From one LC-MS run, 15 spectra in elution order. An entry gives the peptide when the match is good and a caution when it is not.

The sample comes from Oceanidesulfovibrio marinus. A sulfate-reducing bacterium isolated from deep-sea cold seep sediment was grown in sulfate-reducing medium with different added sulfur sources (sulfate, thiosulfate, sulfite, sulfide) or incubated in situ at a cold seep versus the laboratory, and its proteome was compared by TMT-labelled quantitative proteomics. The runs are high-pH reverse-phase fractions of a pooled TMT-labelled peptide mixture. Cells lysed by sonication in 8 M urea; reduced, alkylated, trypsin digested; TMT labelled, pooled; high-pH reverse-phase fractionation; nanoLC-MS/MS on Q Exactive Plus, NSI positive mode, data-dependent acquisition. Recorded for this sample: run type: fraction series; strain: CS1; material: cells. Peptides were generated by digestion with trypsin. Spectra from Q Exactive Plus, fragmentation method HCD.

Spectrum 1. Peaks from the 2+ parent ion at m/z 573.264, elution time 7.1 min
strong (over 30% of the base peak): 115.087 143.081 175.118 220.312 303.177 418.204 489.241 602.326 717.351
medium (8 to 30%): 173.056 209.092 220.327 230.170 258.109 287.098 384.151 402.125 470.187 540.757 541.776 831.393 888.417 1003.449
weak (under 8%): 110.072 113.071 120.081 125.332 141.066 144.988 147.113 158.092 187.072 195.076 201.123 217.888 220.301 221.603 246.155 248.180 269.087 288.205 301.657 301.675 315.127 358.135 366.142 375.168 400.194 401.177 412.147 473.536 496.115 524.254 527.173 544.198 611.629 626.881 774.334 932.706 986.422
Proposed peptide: not identified

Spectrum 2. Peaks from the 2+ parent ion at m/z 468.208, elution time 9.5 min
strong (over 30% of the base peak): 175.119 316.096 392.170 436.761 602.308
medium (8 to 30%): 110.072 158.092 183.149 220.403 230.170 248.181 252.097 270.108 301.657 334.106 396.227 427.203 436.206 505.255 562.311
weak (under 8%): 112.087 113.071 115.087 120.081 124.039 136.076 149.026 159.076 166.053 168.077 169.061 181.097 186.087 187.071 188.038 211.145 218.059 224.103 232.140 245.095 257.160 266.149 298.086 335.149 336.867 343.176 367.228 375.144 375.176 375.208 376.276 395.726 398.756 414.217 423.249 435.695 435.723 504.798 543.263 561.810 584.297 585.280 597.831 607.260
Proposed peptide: none found

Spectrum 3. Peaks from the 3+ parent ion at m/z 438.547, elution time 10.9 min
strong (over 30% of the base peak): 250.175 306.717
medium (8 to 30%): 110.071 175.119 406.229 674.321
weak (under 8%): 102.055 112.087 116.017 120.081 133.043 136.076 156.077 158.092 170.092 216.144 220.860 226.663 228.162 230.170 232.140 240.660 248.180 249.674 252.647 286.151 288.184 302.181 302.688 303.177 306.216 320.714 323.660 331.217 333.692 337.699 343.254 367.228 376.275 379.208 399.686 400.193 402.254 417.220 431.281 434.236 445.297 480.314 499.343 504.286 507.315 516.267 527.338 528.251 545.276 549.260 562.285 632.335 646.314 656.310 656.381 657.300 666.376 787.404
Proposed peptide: unknown

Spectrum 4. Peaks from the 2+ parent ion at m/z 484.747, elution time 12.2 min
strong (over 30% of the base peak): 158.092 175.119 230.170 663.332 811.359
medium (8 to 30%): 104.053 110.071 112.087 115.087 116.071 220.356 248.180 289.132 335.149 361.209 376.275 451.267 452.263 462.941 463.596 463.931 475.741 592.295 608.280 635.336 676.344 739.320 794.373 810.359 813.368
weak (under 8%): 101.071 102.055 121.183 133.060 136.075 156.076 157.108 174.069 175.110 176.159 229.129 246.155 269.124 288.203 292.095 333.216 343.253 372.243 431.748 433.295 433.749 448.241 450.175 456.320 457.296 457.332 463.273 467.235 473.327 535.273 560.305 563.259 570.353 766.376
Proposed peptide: (tmt)-MSSGAMR
P(correct): 70%
Alternative assignments: none close
What each peak is: y1 at 175.119, b5 at 663.332, cleaved tag at 230.170, y1-NH3 at 158.092, M immonium at 104.053, R-NH3 immonium at 112.087, b6 at 794.373, y2-NH3 at 289.132, b4 at 592.295, precursor-H2O 2+ at 475.741, y6 at 608.280, a5 at 635.336, b1 at 361.209, y1-H2O at 157.108, a1 at 333.216, b2 at 448.241, a6 at 766.376, b3 at 535.273

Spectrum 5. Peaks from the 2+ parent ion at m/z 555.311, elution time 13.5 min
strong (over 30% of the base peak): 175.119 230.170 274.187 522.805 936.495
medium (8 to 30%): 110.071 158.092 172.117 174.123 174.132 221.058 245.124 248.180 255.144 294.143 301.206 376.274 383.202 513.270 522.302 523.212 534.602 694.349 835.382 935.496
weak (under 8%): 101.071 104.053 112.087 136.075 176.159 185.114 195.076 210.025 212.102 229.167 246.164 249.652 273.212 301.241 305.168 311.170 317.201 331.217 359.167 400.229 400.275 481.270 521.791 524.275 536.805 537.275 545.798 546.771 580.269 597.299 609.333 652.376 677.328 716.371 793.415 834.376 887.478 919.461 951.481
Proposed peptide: unknown

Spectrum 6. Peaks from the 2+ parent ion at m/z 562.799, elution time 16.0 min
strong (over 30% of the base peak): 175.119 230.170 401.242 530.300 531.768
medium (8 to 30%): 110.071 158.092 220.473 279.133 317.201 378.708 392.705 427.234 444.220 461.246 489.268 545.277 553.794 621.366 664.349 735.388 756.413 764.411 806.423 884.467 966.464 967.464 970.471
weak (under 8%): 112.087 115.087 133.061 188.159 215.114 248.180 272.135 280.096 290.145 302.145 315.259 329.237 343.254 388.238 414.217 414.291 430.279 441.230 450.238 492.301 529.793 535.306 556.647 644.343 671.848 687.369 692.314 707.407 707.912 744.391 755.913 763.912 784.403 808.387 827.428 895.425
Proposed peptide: (tmt)-IC(cam)RM(ox)SGR
P(correct): 55%
Alternative assignments: none close
What each peak is: y1 at 175.119, cleaved tag at 230.170, y1-NH3 at 158.092, precursor-H2O 2+ at 553.794, b4 at 806.423, y3-NH3 at 302.145, b1 at 343.254, y2-NH3 at 215.114, R-NH3 immonium at 112.087, a1 at 315.259

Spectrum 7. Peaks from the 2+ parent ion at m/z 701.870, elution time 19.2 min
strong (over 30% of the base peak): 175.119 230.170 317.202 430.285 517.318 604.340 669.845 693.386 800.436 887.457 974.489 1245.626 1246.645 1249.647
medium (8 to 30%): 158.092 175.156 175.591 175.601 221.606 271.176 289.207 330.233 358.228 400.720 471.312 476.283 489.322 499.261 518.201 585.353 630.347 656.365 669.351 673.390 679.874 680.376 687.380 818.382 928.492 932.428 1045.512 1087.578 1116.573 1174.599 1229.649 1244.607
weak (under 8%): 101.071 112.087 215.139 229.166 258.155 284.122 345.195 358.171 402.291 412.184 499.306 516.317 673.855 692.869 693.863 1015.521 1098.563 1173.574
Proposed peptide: (tmt)-QLNPSVC(cam)AER
P(correct): 70%
Alternative assignments: none close
What each peak is: y1 at 175.119, cleaved tag at 230.170, b1 at 358.228, y9 at 1045.512, b3 at 585.353, y7 at 818.382, y1-NH3 at 158.092, y8 at 932.428, a1 at 330.233, b2 at 471.312, y4-NH3 at 518.201, Q immonium at 101.071, R-NH3 immonium at 112.087, precursor-H2O 2+ at 692.869, y3-NH3 at 358.171

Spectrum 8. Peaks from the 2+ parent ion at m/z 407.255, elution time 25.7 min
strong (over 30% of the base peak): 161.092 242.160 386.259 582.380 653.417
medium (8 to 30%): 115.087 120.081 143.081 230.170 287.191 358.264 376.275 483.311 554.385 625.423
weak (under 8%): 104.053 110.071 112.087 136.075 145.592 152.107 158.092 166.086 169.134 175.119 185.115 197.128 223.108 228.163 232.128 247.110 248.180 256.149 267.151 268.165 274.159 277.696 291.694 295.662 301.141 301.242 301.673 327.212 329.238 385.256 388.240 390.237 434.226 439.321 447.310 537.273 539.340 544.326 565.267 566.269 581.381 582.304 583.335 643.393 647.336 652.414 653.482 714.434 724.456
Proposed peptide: (tmt)-GVPVAAA
P(correct): 85%
Alternative assignments: none close
What each peak is: b2 at 386.259, b4 at 582.380, b5 at 653.417, y2 at 161.092, y2-H2O at 143.081, a4 at 554.385, a2 at 358.264, cleaved tag at 230.170, a5 at 625.423, b1 at 287.191, b3 at 483.311, internal-PVA at 268.165, internal-VP-CO at 169.134, y3 at 232.128, internal-VP at 197.128, b6 at 724.456

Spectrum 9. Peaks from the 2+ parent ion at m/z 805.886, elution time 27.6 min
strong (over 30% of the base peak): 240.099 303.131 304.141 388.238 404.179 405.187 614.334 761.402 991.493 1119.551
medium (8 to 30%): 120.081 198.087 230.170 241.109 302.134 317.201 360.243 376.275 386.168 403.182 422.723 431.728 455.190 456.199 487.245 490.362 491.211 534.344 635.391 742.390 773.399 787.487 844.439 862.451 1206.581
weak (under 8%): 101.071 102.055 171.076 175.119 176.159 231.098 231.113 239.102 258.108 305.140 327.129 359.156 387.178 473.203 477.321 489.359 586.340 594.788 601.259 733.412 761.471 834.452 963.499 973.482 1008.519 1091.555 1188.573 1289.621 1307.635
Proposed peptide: unassigned

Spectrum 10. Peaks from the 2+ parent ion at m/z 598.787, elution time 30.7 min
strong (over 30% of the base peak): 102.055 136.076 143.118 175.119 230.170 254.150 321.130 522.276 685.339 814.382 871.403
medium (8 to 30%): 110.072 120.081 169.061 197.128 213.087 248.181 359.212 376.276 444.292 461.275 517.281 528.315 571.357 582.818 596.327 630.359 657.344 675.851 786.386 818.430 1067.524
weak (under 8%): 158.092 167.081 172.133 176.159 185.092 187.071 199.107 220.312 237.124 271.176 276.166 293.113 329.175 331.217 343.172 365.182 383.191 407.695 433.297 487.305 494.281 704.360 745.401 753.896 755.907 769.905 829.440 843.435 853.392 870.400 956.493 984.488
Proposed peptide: none found

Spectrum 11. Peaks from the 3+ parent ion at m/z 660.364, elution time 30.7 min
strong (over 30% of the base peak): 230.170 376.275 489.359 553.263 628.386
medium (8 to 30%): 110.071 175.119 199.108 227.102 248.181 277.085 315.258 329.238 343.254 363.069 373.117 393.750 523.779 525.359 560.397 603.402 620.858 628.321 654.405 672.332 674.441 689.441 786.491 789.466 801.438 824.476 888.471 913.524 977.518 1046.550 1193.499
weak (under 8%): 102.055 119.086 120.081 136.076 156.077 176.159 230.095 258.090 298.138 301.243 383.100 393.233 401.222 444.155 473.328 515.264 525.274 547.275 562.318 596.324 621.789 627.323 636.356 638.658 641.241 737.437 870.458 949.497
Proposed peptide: unidentified

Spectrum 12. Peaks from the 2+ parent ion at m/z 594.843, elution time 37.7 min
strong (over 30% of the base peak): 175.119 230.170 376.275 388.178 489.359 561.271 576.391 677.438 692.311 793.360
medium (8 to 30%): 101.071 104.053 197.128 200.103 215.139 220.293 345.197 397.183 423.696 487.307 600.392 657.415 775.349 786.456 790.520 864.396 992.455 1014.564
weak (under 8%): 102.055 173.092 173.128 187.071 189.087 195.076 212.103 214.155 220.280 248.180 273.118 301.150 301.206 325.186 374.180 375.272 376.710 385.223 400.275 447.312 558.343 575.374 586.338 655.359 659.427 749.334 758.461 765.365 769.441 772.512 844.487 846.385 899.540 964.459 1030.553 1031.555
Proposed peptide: (tmt)-DLQSILDR
P(correct): 65%
Alternative assignments: none close
What each peak is: y1 at 175.119, cleaved tag at 230.170, b5 at 786.456, Q immonium at 101.071, b7 at 1014.564, b1 at 345.197, b3 at 586.338, y7 at 844.487, a3 at 558.343, y3-H2O at 385.223, a5 at 758.461, y2-NH3 at 273.118, b4-H2O at 655.359, b6 at 899.540
Apparently also in the isolation window: (tmt)-DTDMTAQLTSIK(tmt), charge 3, m/z 594.66; its peaks: y1 at 376.275, y2 at 489.359, b3 at 561.271, y3 at 576.391, y4 at 677.438, b4 at 692.311, y5 at 790.520, b5 at 793.360, b6 at 864.396, b7 at 992.455

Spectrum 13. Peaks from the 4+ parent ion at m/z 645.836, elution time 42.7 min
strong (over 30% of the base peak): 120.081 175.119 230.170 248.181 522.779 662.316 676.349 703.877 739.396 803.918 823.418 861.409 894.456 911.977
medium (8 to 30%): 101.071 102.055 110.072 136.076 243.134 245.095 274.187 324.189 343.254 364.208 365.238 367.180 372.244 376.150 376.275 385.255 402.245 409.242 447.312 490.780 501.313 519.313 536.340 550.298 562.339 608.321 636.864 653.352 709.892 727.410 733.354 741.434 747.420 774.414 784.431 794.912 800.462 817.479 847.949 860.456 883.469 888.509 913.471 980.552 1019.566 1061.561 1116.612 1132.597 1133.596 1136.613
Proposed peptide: no confident match

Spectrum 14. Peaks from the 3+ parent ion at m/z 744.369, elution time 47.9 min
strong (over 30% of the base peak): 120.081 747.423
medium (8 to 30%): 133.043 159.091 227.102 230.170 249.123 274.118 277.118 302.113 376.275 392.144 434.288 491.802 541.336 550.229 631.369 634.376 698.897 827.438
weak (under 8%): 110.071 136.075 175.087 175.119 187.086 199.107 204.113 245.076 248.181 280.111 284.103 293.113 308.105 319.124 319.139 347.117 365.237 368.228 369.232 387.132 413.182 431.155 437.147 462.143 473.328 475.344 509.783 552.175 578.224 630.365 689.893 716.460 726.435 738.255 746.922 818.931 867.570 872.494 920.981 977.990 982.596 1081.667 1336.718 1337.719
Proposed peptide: no reliable match

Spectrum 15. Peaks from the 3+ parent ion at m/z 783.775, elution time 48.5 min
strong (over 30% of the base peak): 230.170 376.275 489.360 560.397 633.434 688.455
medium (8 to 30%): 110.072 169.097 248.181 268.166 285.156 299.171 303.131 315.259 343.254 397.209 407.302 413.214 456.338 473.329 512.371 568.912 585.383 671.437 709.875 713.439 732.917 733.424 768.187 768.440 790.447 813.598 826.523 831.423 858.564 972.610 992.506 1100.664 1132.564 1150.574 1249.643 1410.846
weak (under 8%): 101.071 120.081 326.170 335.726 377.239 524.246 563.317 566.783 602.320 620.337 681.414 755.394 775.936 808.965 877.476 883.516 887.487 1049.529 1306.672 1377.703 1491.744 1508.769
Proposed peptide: none found